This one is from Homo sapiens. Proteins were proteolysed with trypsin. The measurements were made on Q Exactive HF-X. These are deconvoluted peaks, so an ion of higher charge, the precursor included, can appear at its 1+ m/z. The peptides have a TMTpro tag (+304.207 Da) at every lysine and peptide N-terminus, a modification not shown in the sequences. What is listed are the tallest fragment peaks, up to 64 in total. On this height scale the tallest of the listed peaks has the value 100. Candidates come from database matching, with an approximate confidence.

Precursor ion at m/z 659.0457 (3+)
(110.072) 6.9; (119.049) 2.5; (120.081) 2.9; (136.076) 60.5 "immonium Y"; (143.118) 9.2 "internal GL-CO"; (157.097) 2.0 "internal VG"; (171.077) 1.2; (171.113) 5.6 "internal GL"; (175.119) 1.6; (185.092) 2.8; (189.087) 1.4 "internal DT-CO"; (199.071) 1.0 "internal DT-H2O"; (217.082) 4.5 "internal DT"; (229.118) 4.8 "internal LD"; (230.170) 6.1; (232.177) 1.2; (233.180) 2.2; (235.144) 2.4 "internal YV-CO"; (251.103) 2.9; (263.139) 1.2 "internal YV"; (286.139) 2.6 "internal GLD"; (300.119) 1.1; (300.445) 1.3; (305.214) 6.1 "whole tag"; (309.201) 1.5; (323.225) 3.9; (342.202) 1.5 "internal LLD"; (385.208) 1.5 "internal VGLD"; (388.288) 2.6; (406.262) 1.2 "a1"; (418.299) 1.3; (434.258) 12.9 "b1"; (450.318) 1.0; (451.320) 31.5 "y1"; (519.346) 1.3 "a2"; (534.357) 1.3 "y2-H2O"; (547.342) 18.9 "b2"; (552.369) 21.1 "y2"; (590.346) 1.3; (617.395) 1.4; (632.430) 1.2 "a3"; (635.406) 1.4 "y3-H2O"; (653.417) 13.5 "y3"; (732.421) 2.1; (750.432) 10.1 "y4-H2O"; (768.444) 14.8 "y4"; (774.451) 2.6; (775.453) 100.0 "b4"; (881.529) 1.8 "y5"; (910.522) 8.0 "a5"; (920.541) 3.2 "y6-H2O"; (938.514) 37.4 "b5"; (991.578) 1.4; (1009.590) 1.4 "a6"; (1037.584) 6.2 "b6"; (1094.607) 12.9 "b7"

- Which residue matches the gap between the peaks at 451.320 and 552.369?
  Gap 101.049: threonine (T), residue mass 101.048.

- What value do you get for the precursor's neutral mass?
  By the relation M = (m/z − 1.00728) × 3, M is 1974.115 Da.

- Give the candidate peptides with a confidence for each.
  1. ELLDYVGLDTTK (prob. 99%)

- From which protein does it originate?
  Hydroxyacyl-coenzyme A dehydrogenase, mitochondrial (HADH, Q16836), residues 260 to 271.

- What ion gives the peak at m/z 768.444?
  For m/z 768.444, the assignment is y4: the last 4 residues (DTTK), charge 1+.